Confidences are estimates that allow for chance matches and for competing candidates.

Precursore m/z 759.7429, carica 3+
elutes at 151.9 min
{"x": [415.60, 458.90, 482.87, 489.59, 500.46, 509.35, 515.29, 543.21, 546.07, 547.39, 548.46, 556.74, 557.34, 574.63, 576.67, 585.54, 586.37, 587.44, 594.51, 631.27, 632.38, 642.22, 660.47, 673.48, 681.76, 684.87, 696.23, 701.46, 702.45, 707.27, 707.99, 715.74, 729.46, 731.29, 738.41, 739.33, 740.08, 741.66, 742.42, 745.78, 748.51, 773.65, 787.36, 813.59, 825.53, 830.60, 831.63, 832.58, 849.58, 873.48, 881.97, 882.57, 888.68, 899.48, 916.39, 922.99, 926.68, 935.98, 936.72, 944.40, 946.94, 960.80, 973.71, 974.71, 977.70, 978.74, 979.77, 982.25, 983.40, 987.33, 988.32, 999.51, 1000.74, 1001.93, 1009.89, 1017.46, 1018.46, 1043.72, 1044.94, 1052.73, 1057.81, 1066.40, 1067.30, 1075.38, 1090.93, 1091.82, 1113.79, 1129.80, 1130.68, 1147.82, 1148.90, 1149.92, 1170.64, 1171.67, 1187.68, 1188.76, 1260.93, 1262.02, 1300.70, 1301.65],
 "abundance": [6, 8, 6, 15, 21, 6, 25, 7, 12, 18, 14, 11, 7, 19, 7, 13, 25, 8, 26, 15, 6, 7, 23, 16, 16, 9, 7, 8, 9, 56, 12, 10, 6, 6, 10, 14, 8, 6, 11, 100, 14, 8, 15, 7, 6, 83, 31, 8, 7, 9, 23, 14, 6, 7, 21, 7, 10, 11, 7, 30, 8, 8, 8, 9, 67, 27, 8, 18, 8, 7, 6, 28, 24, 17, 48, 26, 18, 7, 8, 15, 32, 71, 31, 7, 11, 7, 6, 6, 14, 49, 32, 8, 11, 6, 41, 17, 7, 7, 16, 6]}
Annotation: 458.90 = b8++, 489.59 = y8++, 509.35 = b9++, 515.29 = b4, 546.07 = y9++, 547.39 = y4, 574.63 = y10++, 586.37 = b5, 587.44 = b5 isotope, 594.51 = b11++, 660.47 = y5, 681.76 = y12++, 707.27 = y19+++, 745.78 = y13++, 773.65 = y6, 787.36 = b7, 813.59 = y7-NH3, 830.60 = y7, 831.63 = y7 isotope, 881.97 = y16++, 899.48 = b8-NH3, 916.39 = b8, 944.40 = b17++, 977.70 = y8, 978.74 = y8 isotope, 982.25 = y18++, 999.51 = b9-H2O, 1009.89 = b18++, 1017.46 = b9, 1018.46 = b9 isotope, 1066.40 = b19++, 1147.82 = y10, 1148.90 = y10 isotope, 1187.68 = b11, 1188.76 = b11 isotope, 1260.93 = y11, 1262.02 = y11 isotope, 1300.70 = b12, 1301.65 = b12 isotope
What it could be:
#1 (carb)-DRAEASNETIGLFGLLRMLK: 70%
Observed mass: 2276.207 Da

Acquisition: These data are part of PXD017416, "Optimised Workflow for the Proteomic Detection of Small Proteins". Organism of origin: Bacillus subtilis subsp. subtilis str. 168. Sample details: strain: 168 trp+; material: cells; extract: Lys-C digest; method: LTQ Orbitrap Elite, CID. Fragmented by CID. Fragment tolerance: 0.5 m/z.